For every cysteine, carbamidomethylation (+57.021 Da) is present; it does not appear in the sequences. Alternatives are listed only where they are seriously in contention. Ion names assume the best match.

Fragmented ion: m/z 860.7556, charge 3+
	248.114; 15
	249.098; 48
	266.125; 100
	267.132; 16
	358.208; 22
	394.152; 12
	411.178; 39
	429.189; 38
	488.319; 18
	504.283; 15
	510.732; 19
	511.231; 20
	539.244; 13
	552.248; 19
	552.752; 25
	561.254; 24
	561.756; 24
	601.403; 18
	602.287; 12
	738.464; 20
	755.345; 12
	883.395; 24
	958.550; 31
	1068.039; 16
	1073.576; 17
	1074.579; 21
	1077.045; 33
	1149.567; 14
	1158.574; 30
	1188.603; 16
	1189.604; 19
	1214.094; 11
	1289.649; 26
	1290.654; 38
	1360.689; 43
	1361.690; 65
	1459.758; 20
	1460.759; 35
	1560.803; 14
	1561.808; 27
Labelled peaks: y4 = 488.319, y5 = 601.403, y6 = 738.464, y8 = 958.550, y9 = 1073.576, y10 = 1188.603, y11 = 1289.649, y12 = 1360.689, y13 = 1459.758, y14 = 1560.803, b2 = 266.125, b3 = 429.189, b7 = 883.395, b8^2+ = 510.732, b9^2+ = 561.254, y20-NH3^2+ = 1149.567, b2-H2O = 248.114, b2-NH3 = 249.098, b3-H2O = 411.178, b9-H2O^2+ = 552.248, b8^2+ M+1 = 511.231, b9-H2O^2+ M+1 = 552.752, b9^2+ M+1 = 561.756, y9 M+1 = 1074.579, y10 M+1 = 1189.604, y11 M+1 = 1290.654, y12 M+1 = 1361.690, y14 M+1 = 1561.808
First choice: HQYPVEEHTVATDDGYHLTVLR
Confidence in the match: firm
Close rivals: none found
Monoisotopic mass: 2579.2405 Da
Mass error: +1.7 ppm
Matched intensity: 78%
Cleavages seen: 13 of 21
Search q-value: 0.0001
Organism: Bombyx mori
Neutral mass: 2579.245 Da

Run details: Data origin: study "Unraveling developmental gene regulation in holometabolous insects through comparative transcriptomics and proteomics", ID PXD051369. The biological material was derived from Bombyx mori. Experimental condition: material: whole animal; time: egg, freshly laid (white); stage: egg. Peptides were produced with trypsin as the protease. Note that the data were acquired on Orbitrap Exploris 480 with HCD fragmentation.